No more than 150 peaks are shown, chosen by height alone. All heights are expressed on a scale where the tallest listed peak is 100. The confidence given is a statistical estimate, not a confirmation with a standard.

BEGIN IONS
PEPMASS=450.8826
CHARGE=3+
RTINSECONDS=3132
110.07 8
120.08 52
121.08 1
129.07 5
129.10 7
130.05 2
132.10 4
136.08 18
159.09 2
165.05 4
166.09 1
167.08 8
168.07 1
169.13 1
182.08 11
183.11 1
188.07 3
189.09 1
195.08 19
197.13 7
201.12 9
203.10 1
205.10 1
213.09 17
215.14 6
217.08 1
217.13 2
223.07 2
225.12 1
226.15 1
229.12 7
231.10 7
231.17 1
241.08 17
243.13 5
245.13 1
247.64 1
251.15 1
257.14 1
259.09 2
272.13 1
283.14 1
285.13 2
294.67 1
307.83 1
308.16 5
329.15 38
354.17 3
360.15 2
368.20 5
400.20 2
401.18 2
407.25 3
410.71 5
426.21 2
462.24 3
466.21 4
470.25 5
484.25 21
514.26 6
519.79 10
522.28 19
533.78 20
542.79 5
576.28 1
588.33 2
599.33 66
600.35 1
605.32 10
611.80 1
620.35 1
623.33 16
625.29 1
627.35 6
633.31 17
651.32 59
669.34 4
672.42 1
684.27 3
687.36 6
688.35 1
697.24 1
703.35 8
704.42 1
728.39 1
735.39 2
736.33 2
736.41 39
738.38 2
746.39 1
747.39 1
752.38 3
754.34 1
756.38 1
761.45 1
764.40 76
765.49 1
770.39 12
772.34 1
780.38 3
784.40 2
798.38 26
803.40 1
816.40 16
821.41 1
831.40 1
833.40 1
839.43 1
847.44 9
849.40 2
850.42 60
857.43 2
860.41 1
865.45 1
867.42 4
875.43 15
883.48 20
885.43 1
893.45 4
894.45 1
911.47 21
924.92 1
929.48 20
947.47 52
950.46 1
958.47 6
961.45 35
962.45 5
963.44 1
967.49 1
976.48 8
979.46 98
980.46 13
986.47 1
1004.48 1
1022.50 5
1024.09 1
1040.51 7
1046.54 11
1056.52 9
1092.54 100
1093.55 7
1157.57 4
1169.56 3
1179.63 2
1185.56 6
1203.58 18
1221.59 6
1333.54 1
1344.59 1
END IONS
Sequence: EELEDRLHFY
Match probability: 99%
Other possibilities: nothing close
Modified residues: none
Elemental formula: C61H87N15O20
Calculated monoisotopic mass: 1349.6252 Da
Error: +0.6 ppm
Explained intensity: 41%
Bonds covered: 9 of 9
Taxon: Homo sapiens
Neutral mass: 1349.626 Da
Marked peaks: imm(H) (110.07); imm(F) (120.08); imm(F) M+1 (121.08); imm(Y) (136.08); y1 (182.08); a2 (231.10); b2-H2O (241.08); b2 (259.09); y2 (329.15); b3-H2O (354.17); y5++ (368.20); internal EDR (401.18); internal RLH (407.25); y3 (466.21); internal LEDR (514.26); internal DRLH (522.28); b9-H2O++ (576.28); y5 (735.39); b6-H2O (754.34); b6 (772.34); y6-NH3 (833.40); y6 (850.42); b7-H2O (867.42); b7 (885.43); y7-H2O (961.45); y7-H2O M+1 (962.45); y7-H2O M+2 (963.44); y7 (979.46); y7 M+1 (980.46); b8-H2O (1004.48); b8 (1022.50); y8 (1092.54); y8 M+1 (1093.55); b9 (1169.56); y9-H2O (1203.58); y9 (1221.59)

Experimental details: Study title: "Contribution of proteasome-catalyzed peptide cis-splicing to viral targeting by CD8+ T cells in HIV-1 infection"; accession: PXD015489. The sample originates from Homo sapiens. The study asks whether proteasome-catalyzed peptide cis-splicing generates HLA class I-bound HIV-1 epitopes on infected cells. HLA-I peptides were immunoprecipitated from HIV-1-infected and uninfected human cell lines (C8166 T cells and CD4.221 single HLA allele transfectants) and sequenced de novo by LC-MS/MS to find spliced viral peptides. The sample: strain: C8166; material: T cell line cells; treatment: uninfected; extract: HLA class I-bound peptides (W6/32 immunoprecipitation). Take into account that no protease digestion was applied to these peptides. The instrument used was Orbitrap Fusion Lumos.